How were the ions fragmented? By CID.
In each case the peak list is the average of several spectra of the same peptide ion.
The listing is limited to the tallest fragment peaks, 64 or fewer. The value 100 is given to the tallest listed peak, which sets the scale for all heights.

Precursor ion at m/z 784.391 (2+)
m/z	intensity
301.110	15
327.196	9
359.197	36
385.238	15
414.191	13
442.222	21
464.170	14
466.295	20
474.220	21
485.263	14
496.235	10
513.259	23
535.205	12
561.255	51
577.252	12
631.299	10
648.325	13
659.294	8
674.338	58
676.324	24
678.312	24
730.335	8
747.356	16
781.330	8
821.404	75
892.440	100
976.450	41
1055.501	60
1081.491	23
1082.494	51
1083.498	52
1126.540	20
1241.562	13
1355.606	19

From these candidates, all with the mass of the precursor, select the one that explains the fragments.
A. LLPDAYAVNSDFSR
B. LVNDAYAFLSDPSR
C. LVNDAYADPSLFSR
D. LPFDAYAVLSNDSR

B
Matched b and y ions by option: 0 for A, 16 for B, 12 for C and 0 for D.

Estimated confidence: very strong
Assignments: internal-NDA 301.110, b3 327.196, y3 359.197, b4 442.222, internal-NDAY 464.170, y4 474.220, a5 485.263, b5-17 496.235, b5 513.259, y5 561.255, a6 648.325, b6-17 659.294, y6 674.338, b6 676.324, y12^2 678.312, b7-17 730.335, b7 747.356, y7 821.404, y8 892.440, y9 1055.501, y10 1126.540, y11 1241.562, y12 1355.606